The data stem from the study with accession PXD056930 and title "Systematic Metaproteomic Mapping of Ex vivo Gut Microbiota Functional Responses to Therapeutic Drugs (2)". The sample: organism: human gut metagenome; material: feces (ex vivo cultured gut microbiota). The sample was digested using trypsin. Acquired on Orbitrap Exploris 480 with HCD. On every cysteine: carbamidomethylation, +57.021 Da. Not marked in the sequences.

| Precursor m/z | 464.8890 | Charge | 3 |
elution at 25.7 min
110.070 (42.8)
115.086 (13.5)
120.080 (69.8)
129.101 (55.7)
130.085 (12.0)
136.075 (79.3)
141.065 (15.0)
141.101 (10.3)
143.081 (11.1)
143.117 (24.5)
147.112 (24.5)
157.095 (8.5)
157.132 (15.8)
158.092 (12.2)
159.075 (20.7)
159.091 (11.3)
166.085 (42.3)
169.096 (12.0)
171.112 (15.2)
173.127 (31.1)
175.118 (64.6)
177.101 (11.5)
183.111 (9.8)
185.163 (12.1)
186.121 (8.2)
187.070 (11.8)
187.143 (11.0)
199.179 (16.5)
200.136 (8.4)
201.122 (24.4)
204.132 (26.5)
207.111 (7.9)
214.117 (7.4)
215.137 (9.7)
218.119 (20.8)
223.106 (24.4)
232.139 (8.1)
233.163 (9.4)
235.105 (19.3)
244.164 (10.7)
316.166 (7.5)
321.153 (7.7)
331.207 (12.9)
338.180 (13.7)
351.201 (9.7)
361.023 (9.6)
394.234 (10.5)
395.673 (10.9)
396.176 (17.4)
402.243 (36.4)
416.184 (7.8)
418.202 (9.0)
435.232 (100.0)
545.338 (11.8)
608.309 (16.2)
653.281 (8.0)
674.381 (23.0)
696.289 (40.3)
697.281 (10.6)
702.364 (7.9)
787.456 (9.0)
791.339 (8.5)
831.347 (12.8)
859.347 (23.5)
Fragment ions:
ion	m/z
y1+	175.118
y2+	338.180
y3+	435.232
y3++	218.119
b2+	159.075
b7+	696.289
b8+	859.347
y1-NH3+	158.092
y2-NH3+	321.153
y3-NH3+	418.202
b2-H2O+	141.065
Imm-H	110.070
Imm-Y	136.075
Candidate peptides:
- ASDHGLDYVPYR 0.99
Mods: none | Precursor neutral mass: 1391.645 Da | Residues the ladder does not order: A1-S2, D3-D7